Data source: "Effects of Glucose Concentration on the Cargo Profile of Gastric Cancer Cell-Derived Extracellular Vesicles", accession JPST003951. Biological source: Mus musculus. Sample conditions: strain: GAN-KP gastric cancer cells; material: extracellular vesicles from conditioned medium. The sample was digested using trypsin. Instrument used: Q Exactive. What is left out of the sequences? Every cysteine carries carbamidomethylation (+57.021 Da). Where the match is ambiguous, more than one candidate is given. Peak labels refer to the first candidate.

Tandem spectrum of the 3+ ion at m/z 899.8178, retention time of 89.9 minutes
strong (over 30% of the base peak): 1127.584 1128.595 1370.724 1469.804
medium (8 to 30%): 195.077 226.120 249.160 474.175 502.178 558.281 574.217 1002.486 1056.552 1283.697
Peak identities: y9 1056.552, y10 +A 1127.584, y12 +GV 1283.697, y13 +S 1370.724, y14 +V 1469.804, b9 1002.486, b4-NH3 502.178, y10 iso1 1128.595
Top candidate: QM(+15.99)GWALADLLLVSGVATATTLAWHR [probable]
Error: +7.7 ppm
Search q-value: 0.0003
Species: Mus musculus
Observed mass: 2696.432 Da
Order not fixed by the main ion series: Q1-L9, G14-V15, T17-R25